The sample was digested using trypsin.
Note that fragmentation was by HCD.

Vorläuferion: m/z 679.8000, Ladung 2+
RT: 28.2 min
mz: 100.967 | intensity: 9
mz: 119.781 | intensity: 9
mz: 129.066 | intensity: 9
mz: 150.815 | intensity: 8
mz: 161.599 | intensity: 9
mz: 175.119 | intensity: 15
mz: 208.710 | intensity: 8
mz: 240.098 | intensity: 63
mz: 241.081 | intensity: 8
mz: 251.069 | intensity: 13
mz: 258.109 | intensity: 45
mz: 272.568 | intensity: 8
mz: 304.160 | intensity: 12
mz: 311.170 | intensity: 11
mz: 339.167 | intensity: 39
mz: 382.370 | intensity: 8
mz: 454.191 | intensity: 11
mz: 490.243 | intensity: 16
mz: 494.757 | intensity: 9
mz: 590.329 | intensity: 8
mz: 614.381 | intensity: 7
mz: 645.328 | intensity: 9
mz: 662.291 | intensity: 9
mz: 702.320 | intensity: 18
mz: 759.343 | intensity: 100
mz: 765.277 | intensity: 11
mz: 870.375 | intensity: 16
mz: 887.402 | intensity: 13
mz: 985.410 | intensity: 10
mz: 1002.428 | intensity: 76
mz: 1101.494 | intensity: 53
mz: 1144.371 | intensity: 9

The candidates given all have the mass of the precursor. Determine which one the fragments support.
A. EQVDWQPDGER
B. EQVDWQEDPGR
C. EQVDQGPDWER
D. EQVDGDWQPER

C
Counting the matched b and y ions gives 6 for A, 5 for B, 9 for C and 6 for D.

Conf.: confident
Fragment assignments: 175.119 (y1), 304.160 (y2), 490.243 (y3), 702.320 (y5), 759.343 (y6), 887.402 (y7), 1002.428 (y8), 1101.494 (y9), 258.109 (b2), 870.375 (y7-NH3), 985.410 (y8-NH3), 240.098 (b2-H2O), 241.081 (b2-NH3), 339.167 (b3-H2O), 454.191 (b4-H2O)